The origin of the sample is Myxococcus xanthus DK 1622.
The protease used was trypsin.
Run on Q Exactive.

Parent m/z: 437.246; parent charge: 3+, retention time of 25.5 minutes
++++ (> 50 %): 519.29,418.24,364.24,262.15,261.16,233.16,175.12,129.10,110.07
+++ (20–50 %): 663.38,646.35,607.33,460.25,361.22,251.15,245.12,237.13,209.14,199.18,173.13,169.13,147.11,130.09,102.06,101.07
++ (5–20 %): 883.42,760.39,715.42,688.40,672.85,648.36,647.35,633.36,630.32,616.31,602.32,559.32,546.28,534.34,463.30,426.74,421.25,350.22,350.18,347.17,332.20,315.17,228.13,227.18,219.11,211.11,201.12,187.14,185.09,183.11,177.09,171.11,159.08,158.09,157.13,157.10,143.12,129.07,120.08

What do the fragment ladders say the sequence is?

The neutral mass is 1308.716 Da for the 3+ precursor at m/z 437.246.

For the y series, read from the C-terminus and start from water plus a proton (19.018):
y1 175.12: +156.10 = R
y2 262.15: +87.03 = S
y3 361.22: +99.07 = V
y4 418.24: +57.02 = G
y5 519.29: +101.05 = T
y6 647.35: +128.06 = Q
The whole peptide (MH+) lies 662.37 above the last y ion, matching a gap, not read here

b series, reading in from the N-terminus, initial value a proton (1.007):
b2 227.18: +226.17 = maybe L/I + L/I
b3 364.24: +137.06 = H
b4 463.30: +99.06 = V
b5 534.34: +71.04 = A
b6 663.38: +129.04 = E

Reading, N- to C-terminus: [226.17]HVAEQTGVSR (unresolved stretches are given as masses).

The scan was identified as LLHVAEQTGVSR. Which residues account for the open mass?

226.17 = LL (calculated 226.168)
Peptide mass: 1308.715 Da (calculated).

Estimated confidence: 0.99
Peak annotations: 175.12 -> y1 +R; 262.15 -> y2 +S; 361.22 -> y3 +V; 418.24 -> y4 +G; 519.29 -> y5 +T; 647.35 -> y6 +Q; 227.18 -> b2 +LL; 364.24 -> b3 +H; 463.30 -> b4 +V; 534.34 -> b5 +A; 663.38 -> b6 +E; 332.20 -> b6^2; 158.09 -> y1-NH3; 245.12 -> y2-NH3; 630.32 -> y6-NH3; 315.17 -> y6-H2O^2; 199.18 -> a2; 350.22 -> internal LHV; 421.25 -> internal LHVA; 101.07 -> immonium Q; 102.06 -> immonium E; 110.07 -> immonium H